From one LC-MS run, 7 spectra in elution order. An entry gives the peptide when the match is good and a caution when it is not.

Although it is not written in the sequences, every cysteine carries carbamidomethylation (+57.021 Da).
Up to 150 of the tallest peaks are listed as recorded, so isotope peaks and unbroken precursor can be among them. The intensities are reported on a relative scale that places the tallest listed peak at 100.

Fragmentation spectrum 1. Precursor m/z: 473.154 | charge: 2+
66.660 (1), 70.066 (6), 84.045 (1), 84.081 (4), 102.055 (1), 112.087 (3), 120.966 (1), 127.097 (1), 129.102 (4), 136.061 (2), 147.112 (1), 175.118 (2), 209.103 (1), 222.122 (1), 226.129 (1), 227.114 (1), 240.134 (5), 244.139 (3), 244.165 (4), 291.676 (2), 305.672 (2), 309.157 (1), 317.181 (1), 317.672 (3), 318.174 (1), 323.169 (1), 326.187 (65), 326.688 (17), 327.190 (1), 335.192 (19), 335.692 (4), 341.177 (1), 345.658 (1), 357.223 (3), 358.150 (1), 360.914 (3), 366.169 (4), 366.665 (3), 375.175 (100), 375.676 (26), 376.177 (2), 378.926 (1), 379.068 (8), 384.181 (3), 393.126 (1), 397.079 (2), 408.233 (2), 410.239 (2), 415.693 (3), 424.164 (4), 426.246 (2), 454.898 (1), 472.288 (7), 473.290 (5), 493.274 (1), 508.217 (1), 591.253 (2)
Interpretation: unassigned

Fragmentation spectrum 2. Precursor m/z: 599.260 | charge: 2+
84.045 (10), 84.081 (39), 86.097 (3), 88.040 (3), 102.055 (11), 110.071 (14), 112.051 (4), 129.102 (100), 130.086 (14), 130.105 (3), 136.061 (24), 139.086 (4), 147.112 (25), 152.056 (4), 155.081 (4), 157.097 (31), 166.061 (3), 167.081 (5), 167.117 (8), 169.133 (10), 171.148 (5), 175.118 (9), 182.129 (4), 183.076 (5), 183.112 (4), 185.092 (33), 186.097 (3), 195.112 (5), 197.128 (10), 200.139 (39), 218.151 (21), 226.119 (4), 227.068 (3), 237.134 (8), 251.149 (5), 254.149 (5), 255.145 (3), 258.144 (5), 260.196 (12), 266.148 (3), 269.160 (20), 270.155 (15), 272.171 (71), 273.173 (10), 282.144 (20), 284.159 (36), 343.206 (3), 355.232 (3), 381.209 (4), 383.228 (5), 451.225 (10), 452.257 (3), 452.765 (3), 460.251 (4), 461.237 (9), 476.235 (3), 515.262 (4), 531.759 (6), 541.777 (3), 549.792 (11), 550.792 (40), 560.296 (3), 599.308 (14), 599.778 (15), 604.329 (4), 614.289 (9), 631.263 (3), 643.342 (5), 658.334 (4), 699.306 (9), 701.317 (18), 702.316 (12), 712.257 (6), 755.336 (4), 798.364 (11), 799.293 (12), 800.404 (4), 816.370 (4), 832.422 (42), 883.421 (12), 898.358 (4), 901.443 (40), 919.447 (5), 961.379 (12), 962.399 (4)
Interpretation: no peptide assigned

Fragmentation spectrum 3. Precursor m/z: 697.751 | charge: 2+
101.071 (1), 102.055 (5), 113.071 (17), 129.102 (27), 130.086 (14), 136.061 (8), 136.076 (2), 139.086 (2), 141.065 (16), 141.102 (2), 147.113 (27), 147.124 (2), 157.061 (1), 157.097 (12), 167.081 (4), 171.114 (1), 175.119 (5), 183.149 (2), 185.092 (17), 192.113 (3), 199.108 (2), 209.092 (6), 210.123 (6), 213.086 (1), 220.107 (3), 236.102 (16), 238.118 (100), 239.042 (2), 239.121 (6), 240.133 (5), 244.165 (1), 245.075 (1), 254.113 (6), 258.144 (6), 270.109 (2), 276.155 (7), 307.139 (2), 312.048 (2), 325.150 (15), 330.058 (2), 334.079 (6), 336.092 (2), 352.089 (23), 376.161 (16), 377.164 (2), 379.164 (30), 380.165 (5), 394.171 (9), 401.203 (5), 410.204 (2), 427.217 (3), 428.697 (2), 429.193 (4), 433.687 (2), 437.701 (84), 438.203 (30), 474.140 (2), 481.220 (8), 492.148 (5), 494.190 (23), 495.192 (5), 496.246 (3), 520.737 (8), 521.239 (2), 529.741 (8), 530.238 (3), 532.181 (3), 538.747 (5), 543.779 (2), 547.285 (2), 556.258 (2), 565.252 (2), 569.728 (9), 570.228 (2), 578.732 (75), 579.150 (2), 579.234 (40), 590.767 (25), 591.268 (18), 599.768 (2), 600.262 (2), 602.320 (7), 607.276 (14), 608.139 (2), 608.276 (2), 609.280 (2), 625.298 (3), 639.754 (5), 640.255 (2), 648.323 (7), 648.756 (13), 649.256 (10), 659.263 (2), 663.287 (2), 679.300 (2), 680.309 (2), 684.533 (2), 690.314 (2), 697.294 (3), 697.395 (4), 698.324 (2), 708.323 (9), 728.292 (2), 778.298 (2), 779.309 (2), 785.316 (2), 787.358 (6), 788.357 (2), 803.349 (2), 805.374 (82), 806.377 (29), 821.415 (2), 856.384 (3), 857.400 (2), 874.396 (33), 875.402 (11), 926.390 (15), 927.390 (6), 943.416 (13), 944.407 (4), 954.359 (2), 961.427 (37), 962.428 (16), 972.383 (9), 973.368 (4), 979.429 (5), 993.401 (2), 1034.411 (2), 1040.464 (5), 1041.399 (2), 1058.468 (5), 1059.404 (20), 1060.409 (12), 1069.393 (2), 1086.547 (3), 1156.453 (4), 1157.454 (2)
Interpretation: no confident match

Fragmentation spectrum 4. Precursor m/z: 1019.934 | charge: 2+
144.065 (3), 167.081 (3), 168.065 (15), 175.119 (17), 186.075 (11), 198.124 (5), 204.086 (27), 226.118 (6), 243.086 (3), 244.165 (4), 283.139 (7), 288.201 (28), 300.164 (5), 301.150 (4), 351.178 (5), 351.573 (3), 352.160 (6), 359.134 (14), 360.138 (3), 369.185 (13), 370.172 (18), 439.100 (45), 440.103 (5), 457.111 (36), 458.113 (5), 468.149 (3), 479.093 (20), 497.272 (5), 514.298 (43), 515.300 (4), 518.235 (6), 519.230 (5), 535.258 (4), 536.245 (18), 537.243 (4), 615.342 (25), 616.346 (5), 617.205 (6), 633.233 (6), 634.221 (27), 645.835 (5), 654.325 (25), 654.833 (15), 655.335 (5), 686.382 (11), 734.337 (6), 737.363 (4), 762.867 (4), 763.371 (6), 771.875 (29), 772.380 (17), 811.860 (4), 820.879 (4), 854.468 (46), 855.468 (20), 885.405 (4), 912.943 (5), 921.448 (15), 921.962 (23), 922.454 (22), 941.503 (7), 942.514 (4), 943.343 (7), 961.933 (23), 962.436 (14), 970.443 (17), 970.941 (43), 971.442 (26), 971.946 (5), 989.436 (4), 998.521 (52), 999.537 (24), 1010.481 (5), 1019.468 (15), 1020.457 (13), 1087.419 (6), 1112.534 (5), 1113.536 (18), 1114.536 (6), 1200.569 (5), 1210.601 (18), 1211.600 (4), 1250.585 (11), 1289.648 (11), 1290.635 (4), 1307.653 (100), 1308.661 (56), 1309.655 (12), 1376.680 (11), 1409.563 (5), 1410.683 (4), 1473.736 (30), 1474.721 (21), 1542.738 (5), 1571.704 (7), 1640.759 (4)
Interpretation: no peptide assigned

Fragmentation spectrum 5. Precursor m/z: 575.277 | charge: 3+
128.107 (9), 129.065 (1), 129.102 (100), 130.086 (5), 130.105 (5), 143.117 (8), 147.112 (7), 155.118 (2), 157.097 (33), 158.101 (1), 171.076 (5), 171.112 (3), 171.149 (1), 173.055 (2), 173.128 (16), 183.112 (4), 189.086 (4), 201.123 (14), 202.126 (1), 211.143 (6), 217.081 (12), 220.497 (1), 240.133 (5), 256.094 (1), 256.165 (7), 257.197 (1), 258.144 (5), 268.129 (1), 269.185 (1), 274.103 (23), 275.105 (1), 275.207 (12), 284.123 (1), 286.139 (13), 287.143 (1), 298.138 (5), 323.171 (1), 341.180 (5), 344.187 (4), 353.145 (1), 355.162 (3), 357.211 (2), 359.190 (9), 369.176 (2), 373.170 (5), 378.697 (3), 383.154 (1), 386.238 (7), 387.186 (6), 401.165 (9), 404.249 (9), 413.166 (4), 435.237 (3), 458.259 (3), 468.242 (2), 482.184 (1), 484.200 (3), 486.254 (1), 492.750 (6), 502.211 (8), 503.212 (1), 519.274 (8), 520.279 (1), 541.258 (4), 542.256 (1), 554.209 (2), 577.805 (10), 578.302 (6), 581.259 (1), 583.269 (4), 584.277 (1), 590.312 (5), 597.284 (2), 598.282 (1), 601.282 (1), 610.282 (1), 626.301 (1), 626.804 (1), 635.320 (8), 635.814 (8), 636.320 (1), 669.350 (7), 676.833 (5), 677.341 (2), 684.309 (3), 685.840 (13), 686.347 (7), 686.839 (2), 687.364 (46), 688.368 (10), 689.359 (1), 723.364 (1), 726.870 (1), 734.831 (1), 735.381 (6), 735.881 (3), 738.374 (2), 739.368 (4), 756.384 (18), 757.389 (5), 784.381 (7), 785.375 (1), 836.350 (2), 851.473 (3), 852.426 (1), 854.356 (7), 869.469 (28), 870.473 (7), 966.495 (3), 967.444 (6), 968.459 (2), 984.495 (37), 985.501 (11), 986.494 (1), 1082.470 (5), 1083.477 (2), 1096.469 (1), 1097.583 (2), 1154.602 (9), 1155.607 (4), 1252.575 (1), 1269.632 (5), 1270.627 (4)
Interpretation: none found

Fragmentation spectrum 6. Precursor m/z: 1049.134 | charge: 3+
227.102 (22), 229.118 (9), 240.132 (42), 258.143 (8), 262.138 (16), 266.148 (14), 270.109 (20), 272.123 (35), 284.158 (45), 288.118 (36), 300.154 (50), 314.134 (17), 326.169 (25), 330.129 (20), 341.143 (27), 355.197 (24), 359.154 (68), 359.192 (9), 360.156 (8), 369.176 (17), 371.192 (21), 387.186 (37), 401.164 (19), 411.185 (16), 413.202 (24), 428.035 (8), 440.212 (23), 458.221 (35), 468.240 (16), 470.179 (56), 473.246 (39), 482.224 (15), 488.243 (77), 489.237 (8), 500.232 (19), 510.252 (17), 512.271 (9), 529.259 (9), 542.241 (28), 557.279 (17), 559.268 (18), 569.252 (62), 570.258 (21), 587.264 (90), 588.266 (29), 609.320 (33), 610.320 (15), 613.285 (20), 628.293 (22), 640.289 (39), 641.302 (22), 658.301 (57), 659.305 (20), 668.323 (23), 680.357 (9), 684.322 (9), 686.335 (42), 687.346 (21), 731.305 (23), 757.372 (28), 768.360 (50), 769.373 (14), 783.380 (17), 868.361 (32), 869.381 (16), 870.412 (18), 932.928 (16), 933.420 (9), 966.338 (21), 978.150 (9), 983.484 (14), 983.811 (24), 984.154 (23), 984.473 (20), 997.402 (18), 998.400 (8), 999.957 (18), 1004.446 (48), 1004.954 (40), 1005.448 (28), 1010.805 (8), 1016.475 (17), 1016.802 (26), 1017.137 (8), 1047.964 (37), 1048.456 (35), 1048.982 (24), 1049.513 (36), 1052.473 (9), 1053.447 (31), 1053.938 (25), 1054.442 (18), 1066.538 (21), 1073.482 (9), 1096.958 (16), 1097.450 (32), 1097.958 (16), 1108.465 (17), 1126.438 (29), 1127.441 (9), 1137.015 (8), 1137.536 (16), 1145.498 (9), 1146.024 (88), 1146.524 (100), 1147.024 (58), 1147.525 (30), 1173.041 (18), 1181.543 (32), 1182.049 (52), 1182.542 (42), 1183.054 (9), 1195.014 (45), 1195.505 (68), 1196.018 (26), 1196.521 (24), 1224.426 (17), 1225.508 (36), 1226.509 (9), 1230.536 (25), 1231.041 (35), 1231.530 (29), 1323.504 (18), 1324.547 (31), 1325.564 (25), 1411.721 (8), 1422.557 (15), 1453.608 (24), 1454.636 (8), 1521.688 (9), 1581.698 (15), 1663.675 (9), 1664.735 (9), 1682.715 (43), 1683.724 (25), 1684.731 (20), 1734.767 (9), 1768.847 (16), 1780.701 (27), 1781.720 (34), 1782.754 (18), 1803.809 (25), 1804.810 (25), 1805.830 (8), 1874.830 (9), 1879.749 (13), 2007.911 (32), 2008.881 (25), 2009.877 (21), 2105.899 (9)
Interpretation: no confident match

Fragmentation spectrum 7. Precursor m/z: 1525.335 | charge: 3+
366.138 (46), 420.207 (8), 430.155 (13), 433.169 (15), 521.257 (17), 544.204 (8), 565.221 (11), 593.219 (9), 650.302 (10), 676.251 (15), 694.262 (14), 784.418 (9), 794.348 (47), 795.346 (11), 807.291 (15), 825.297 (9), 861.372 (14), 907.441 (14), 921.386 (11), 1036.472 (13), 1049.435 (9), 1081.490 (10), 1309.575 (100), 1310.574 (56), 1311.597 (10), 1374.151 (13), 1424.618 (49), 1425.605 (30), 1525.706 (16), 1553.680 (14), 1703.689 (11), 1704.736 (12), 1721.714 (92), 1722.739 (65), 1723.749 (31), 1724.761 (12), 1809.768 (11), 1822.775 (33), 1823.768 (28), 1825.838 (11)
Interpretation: no reliable match

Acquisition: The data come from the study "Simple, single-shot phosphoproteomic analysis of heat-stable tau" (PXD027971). Species listed for the study: Macaca mulatta and Rattus norvegicus. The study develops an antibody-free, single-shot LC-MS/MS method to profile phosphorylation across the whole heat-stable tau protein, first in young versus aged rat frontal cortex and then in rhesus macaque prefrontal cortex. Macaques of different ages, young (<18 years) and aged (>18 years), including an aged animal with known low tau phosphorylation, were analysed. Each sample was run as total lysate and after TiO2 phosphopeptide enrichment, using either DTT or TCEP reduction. Recorded for this sample: material: dorsolateral prefrontal cortex; time: 15.5 years of age; age group: young; extract: heat-stable fraction, TiO2 phosphopeptide enrichment. Digestion enzyme: trypsin. Mass spectrometer: Q Exactive.